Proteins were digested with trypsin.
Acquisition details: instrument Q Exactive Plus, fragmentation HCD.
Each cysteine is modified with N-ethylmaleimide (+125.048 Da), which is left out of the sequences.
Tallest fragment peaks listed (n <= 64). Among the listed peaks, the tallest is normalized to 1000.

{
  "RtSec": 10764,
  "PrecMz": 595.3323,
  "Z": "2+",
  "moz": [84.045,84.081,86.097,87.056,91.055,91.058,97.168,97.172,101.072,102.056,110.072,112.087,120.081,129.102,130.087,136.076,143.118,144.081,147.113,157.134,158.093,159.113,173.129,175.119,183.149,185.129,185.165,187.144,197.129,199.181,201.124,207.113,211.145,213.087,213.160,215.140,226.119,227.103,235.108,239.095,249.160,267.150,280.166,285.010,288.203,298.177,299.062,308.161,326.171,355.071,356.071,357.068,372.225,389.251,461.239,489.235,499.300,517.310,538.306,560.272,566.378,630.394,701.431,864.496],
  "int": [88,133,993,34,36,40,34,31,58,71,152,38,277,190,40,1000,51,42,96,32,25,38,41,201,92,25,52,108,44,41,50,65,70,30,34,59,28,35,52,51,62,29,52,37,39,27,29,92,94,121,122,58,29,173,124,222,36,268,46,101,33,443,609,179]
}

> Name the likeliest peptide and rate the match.
(pyro)-QTLYALQTLR
Estimated confidence: high, 99%

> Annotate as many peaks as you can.
a1+ (84.045); Imm-L/I (86.097); Imm-Q (101.072); Imm-R-NH3 (112.087); Imm-Y (136.076); int AL-CO (157.134); y1-NH3+ (158.093); y1+ (175.119); int AL (185.129); int TL-CO (187.144); int TL-H2O (197.129); int YA-CO (207.113); b2+ (213.087); int TL (215.140); int YA (235.108); y2+ (288.203); a3+ (298.177); b3-H2O+ (308.161); b3+ (326.171); y3-NH3+ (372.225); y3+ (389.251); a4+ (461.239); b4+ (489.235); y4-H2O+ (499.300); y4+ (517.310); b5+ (560.272); y5+ (630.394); y6+ (701.431); y7+ (864.496)

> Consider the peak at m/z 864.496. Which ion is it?
m/z 864.496, ion y7+, the last 7 residues (YALQTLR), charge 1+.

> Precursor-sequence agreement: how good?
By calculation the m/z is 595.3324, which means an error of -0.2 ppm.

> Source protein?
Protein DOP1 homolog (CG15099, A1ZBE8), residues 1528 to 1537; the same sequence is also encoded elsewhere (other genes: 1).